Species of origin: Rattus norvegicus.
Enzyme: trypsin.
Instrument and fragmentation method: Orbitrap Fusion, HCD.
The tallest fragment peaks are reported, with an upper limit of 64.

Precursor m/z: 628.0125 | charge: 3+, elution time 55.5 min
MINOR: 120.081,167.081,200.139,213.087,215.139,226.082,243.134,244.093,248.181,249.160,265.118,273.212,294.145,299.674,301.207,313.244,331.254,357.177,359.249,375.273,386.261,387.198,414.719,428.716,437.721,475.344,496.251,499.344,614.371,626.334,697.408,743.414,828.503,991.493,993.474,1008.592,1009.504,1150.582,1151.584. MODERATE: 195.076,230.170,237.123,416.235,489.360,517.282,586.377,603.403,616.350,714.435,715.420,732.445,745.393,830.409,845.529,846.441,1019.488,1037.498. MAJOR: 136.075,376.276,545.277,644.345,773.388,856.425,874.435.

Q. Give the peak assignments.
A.
mz,ion
376.276,y1 +K(tmt)
489.360,y2 +L
603.403,y3 +N
732.445,y4 +E
845.529,y5 +L
1008.592,y6 +Y
301.207,b1 +(tmt)-A
416.235,b2 +D
545.277,b3 +E
644.345,b4 +V
773.388,b5 +E
874.435,b6 +T
1037.498,b7 +Y
1150.582,b8 +L
359.249,y1-17
586.377,y3-17
714.435,y4-18
715.420,y4-17
828.503,y5-17
626.334,b4-18
856.425,b6-18
1019.488,b7-18
273.212,a1
517.282,a3
616.350,a4
745.393,a5
846.441,a6
1009.504,a7
215.139,LE-28 internal
226.082,EN-18 internal
237.123,TY-28 internal
243.134,LE internal
244.093,EN internal
265.118,TY internal
357.177,LEN internal
136.075,Y immonium
230.170,intact tag
1151.584,b8 M+1

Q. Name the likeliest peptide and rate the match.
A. (tmt)-ADEVETYLENLK(tmt)
Reliability: 99%

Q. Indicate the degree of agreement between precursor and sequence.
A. We calculate m/z 628.0118, so the error is +1.0 ppm.